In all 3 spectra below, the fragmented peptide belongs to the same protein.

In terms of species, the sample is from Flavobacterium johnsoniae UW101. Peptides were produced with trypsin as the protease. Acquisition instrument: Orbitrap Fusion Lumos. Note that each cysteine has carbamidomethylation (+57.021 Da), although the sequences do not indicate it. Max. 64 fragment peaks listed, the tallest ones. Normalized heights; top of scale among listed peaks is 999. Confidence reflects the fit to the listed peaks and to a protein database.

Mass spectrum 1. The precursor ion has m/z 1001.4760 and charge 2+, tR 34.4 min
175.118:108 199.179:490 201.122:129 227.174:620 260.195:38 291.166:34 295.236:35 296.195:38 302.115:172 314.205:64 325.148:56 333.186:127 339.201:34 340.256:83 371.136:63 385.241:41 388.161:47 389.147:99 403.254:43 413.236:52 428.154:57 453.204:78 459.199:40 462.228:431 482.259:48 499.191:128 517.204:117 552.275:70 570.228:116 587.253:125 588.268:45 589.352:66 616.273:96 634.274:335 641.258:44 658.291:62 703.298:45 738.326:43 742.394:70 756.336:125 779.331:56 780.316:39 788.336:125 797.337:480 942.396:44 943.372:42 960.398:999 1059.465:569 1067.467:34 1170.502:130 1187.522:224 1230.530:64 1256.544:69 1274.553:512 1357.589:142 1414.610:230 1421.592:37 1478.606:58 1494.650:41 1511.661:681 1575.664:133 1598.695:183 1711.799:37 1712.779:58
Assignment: LLLSPGM(+15.99)SQVYYGDESAR
Probability: 0.99
Matched peaks:
  175.118 y1
  199.179 a2
  201.122 internal-LS
  227.174 b2
  296.195 internal-LLS-H2O
  302.115 internal-PGM(+15.99)
  314.205 internal-LLS
  333.186 y3
  340.256 b3
  389.147 internal-SPGM(+15.99)
  462.228 y4
  517.204 internal-PGM(+15.99)SQ
  616.273 internal-PGM(+15.99)SQV
  634.274 y6
  756.336 y14-CH4SO(2+)
  779.331 y7-H2O
  780.316 y7-NH3
  788.336 y14(2+)
  797.337 y7
  942.396 y8-H2O
  943.372 y8-NH3
  960.398 y8
  1059.465 y9
  1170.502 y10-NH3
  1187.522 y10
  1256.544 y11-H2O
  1274.553 y11
  1357.589 y12-CH4SO
  1414.610 y13-CH4SO
  1421.592 y12
  1478.606 y13
  1511.661 y14-CH4SO
  1575.664 y14
  1598.695 y15-CH4SO

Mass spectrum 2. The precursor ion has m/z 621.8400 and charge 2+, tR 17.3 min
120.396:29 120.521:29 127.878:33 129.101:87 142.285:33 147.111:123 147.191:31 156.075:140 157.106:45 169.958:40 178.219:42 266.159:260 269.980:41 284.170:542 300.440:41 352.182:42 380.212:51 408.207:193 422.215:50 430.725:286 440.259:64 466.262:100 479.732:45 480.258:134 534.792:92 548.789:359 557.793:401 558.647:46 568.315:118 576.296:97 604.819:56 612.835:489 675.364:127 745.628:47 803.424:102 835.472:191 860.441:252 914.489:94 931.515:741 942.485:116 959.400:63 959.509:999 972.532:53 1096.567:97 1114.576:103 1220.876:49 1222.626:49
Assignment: RNHPAVGAGVHK
Probability: 0.99
Matched peaks:
  129.101 y1-H2O
  147.111 y1
  266.159 y2-H2O
  284.170 y2
  380.212 a3
  408.207 b3
  422.215 b9-NH3(2+)
  430.725 b9(2+)
  440.259 y4
  480.258 b10(2+)
  548.789 b11(2+)
  568.315 y6
  576.296 b5
  612.835 p-H2O(2+)
  675.364 b6
  803.424 b8
  835.472 y9
  860.441 b9
  931.515 a10
  942.485 b10-NH3
  959.509 b10
  972.532 y10
  1096.567 b11

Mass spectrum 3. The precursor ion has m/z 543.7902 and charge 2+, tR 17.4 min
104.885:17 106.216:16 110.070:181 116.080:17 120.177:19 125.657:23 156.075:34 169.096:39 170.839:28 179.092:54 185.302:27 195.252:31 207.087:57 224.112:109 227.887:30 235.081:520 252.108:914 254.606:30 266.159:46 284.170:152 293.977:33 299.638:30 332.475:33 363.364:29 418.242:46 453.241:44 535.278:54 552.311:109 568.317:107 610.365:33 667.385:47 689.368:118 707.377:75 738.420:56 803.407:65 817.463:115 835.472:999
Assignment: NHPAVGAGVHK
Probability: 0.99
Matched peaks:
  110.070 H immonium
  169.096 internal-PA
  224.112 a2
  235.081 b2-NH3
  252.108 b2
  266.159 y2-H2O
  284.170 y2
  418.242 y9(2+)
  453.241 internal-PAVGAG
  535.278 p-NH3(2+)
  568.317 y6
  667.385 y7
  738.420 y8
  803.407 b9
  835.472 y9

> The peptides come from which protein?
Candidate alpha glycosidase Glycoside hydrolase family 13 (Fjoh_1398, A5FK35).

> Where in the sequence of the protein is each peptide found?
LLLSPGMSQVYYGDESAR (405-422), RNHPAVGAGVHK (465-476), NHPAVGAGVHK (466-476).

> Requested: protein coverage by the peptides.
They account for 30 of the protein's 553 residues (5%).